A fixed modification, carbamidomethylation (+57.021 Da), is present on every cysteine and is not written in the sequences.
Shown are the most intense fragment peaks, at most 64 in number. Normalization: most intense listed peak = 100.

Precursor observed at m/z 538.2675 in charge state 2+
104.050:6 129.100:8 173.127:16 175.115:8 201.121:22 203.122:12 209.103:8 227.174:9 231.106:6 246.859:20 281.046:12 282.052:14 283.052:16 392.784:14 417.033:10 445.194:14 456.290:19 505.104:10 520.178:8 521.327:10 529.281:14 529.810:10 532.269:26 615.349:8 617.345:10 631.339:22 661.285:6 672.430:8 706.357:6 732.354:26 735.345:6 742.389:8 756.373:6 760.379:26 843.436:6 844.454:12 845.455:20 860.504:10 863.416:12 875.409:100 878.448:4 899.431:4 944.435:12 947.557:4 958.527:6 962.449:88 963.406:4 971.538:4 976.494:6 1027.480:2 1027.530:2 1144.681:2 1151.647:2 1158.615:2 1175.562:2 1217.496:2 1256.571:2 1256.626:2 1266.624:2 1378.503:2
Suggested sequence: LSDEVDLER
ID confidence: almost certain
Other candidates: n/a
Chemical formula: C44H74N12O19
Calculated mass: 1074.5193 Da
Error: +1.0 ppm
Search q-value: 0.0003
Neutral mass: 1074.520 Da
Order not fixed by the main ion series: D6-R9
Peaks accounted for: 532.269 = y4, 631.339 = y5, 760.379 = y6, 875.409 = y7, 962.449 = y8, 201.121 = b2, 445.194 = b4, 944.435 = y8-H2O, 173.127 = a2

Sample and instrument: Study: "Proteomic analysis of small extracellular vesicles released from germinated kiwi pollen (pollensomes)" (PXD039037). The sample under study is from Actinidia chinensis. Experimental condition: material: extracellular vesicles from pollen; treatment: germinated pollen; medium: germination medium (10% sucrose, boric acid, calcium nitrate). Digest: trypsin. Instrument: TripleTOF 6600.